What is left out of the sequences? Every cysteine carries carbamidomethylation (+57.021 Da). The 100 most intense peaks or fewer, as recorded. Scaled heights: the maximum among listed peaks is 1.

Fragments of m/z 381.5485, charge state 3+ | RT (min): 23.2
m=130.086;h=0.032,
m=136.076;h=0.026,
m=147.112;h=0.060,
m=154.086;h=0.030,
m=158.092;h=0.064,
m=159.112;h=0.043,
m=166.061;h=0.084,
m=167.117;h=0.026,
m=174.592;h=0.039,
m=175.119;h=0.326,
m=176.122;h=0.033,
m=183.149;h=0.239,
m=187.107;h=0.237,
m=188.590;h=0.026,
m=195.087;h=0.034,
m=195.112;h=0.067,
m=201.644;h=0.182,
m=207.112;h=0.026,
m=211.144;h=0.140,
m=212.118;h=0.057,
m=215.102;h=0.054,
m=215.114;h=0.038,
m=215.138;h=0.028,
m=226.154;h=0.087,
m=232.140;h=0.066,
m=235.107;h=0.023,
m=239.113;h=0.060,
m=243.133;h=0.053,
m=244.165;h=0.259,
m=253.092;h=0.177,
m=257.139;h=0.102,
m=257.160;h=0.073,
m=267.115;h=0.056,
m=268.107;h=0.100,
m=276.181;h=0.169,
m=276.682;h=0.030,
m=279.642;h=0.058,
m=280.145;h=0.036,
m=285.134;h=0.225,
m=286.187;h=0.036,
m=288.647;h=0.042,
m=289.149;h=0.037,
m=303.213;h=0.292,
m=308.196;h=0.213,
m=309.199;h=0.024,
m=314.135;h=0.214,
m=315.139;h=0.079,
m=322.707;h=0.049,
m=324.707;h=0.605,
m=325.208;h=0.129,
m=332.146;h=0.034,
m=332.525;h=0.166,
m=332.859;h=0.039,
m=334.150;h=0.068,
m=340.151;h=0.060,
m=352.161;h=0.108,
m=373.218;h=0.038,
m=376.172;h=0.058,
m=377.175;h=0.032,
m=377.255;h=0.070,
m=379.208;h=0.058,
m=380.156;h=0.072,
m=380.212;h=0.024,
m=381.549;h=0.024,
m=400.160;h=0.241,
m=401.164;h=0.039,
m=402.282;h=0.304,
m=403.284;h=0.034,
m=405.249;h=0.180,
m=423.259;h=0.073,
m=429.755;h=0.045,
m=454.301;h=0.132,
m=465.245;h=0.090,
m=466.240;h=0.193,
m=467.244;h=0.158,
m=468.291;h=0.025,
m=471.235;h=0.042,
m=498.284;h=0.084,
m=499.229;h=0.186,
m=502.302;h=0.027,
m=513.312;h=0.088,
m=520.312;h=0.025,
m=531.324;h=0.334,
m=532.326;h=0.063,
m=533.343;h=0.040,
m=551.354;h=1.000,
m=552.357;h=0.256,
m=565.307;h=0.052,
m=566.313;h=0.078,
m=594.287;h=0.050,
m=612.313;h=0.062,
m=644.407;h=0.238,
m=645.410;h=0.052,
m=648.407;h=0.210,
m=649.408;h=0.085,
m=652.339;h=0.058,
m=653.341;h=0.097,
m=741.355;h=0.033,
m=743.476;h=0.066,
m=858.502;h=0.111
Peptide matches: {"FHDVLEVKR": 0.99}
Modifications: none; Formula: C52H83N15O14; Calculated mass: 1141.6244 Da; Precursor error: -0.6 ppm; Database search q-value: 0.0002; Source protein: Inward rectifier potassium channel 16 (Kcnj16, Q9Z307); Position in protein: 310-318; Protein's organism: Mus musculus; Observed mass: 1141.624 Da; Order not fixed by the main ion series: none
Fragment assignments: 175.12 y1; 303.21 y2; 402.28 y3; 201.64 y3(2+); 531.32 y4; 644.41 y5; 322.71 y5(2+); 743.48 y6; 858.50 y7; 429.76 y7(2+); 498.28 y8(2+); 332.53 y8(3+); 285.13 b2; 400.16 b3; 499.23 b4; 612.31 b5; 741.36 b6; 158.09 y1-NH3; 286.19 y2-NH3; 513.31 y4-H2O; 257.16 y4-H2O(2+); 257.14 a2; 471.24 a4; 381.55 p(3+); 352.16 internal-HDV; 465.25 internal-HDVL; 176.12 y1 13C; 332.86 y8(3+) 13C; 401.16 b3 13C; 403.28 y3 13C; 532.33 y4 13C; 645.41 y5 13C

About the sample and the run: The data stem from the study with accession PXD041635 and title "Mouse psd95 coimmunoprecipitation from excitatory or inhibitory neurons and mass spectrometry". The sample was taken from Mus musculus. The study identifies PSD95-associated proteins in excitatory versus inhibitory neurons of mouse brain. A Cre-dependent PSD95-GFP knock-in was expressed in CaMKII-positive excitatory or vGAT-positive inhibitory neurons, and PSD95 complexes were pulled down with a GFP nanobody for proteomic analysis. Peptides were generated by digestion with trypsin. Data were collected with HCD fragmentation on LTQ.